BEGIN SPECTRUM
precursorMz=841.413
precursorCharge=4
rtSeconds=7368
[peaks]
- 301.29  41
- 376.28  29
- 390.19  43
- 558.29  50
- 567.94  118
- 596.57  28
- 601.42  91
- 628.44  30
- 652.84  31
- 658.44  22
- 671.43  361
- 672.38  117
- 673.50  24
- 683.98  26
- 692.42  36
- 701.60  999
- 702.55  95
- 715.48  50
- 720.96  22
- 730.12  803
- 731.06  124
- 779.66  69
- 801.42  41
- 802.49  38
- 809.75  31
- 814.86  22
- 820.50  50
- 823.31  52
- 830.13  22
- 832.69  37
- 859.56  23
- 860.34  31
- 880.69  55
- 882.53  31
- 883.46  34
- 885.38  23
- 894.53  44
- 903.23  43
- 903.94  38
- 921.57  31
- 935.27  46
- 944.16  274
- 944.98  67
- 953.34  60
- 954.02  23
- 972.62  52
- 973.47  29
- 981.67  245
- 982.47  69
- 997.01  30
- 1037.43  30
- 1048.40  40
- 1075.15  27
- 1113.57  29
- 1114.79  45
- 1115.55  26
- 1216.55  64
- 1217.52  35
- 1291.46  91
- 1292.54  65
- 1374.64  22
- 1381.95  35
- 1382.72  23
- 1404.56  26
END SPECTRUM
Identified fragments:
376.28  y1
601.42  y4
301.29  y4++
658.44  y5
715.48  y6
883.46  y8
567.94  y11++
701.60  y14++
730.12  y15++
779.66  y16++
880.69  y18++
1075.15  y21++
390.19  b1
558.29  b3
671.43  b4
882.53  b6
1113.57  b8
1374.64  b10
981.67  b16++
944.16  b15-H2O++
672.38  b4 M+1
Top candidate: [+229.1629]-C[+57.0215]PALPNAC[+57.0215]TC[+57.0215]TQDSVGPP[+15.9949]GPPGPAGGPGAK[+229.1629], probability 85%
PTMs: a TMT 6/10/11-plex tag on the N-terminus, carbamidomethylation on C1, carbamidomethylation on C8, carbamidomethylation on C10, oxidation on P18 and a TMT 6/10/11-plex tag on K30
Intensity explained: 66%
Backbone bonds with an ion: 17 of 29
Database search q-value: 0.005
Protein's organism: Mus musculus
Precursor neutral mass: 3361.623 Da
Stretches of unproven order: P2-A3, P5-N6, A7-C8, T11-Q12, D13-S14, P17-G19, P20-G22, P23-A24, P27-A29

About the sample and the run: Taxonomy: Mus musculus. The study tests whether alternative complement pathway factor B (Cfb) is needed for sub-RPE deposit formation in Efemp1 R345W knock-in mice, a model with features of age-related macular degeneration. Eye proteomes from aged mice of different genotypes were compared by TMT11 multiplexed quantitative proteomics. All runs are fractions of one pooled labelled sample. Protease: trypsin. Spectra were recorded on Orbitrap Fusion Lumos using CID fragmentation. Fragment masses are of low resolution, good to about 0.5 m/z.